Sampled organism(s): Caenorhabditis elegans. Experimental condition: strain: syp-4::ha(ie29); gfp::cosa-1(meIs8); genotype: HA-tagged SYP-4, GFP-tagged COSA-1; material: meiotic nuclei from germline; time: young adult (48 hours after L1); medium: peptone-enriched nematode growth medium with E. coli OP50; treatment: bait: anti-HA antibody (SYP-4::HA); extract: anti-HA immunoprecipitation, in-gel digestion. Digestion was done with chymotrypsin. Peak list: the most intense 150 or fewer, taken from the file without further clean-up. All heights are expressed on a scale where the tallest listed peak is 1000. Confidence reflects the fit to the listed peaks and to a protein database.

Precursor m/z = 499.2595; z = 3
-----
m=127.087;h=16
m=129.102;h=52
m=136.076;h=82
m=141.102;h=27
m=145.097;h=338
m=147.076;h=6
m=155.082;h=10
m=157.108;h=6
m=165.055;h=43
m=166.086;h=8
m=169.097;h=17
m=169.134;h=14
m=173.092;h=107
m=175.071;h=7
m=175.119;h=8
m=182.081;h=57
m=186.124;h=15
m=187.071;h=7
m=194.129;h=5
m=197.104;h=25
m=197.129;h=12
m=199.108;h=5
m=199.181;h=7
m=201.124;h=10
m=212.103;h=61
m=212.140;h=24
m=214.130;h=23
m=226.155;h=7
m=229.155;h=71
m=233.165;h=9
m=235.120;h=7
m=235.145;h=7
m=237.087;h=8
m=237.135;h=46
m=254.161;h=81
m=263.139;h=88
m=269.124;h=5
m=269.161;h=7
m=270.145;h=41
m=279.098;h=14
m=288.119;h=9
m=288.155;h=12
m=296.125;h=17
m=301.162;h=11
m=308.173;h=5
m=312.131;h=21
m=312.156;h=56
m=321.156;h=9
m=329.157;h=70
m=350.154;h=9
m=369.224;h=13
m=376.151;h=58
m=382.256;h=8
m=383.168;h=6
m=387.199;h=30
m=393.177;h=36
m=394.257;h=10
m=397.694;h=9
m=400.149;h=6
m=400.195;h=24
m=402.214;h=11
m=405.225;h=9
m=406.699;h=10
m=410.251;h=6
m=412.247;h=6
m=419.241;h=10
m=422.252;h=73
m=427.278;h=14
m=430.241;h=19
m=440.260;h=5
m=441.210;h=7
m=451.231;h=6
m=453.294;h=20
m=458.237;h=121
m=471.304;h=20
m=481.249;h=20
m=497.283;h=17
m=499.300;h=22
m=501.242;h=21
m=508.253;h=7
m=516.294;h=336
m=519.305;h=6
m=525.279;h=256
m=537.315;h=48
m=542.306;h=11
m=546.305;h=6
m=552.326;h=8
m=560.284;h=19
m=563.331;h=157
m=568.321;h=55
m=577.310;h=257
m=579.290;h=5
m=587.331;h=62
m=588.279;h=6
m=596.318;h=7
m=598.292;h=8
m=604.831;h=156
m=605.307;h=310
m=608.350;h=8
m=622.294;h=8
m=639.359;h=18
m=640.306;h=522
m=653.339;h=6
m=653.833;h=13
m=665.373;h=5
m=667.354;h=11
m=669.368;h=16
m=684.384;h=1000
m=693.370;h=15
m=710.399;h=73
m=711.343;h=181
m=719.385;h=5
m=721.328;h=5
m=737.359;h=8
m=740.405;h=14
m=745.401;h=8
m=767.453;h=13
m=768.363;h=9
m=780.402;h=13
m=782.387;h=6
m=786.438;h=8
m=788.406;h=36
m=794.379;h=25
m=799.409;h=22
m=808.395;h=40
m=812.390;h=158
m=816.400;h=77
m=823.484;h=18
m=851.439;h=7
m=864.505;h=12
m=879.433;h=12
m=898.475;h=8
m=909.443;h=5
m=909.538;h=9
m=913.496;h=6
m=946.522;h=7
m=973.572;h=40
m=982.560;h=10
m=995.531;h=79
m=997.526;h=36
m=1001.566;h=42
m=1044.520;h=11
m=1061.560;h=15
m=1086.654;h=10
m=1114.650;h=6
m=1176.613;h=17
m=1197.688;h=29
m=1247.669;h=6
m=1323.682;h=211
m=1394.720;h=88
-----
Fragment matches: 166.086 is y1 +F; 263.139 is y2 +P; 419.241 is y3 +R; 516.294 is y4 +P; 587.331 is y5 +A; 684.384 is y6 +P; 799.409 is y7 +D; 898.475 is y8 +V; 995.531 is y9 +P; 604.831 is y11(2+) +GR; 1323.682 is y12 +D; 1394.720 is y13 +A; 173.092 is b2 +TA; 288.119 is b3 +D; 501.242 is b5 +GR; 598.292 is b6 +P; 812.390 is b8 +VD; 406.699 is b8(2+); 909.443 is b9 +P; 402.214 is y3-17; 667.354 is y6-17; 782.387 is y7-17; 596.318 is y11-17(2+); 653.339 is y12-18(2+); 653.833 is y12-17(2+); 155.082 is b2-18; 794.379 is b8-18; 397.694 is b8-18(2+); 145.097 is a2; 141.102 is int PA-28; 169.097 is int PA; 169.134 is int PV-28; 187.071 is int AD; 197.129 is int PV; 214.130 is int GR; 254.161 is int RP; 312.156 is int PVD; 329.157 is int DGR; 400.195 is int ADGR; 410.251 is int GRPV; 422.252 is int PAPR; 519.305 is int PAPRP
Rank 1: TADGRPVDPAPRPF
Certainty: confident, 99%
Not ruled out: n/a
PTMs: none | Chemical formula: C66H102N20O20 | Precursor mass error: -0.8 ppm | Matched intensity: 47% | Bond coverage: 12 of 13 | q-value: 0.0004 | Protein match: Aspartic protease 4 (asp-4, Q21966) | Location: 414-427 | Organism: Caenorhabditis elegans | Measured neutral mass: 1494.757 Da | Peptide ends: one end was not made by the enzyme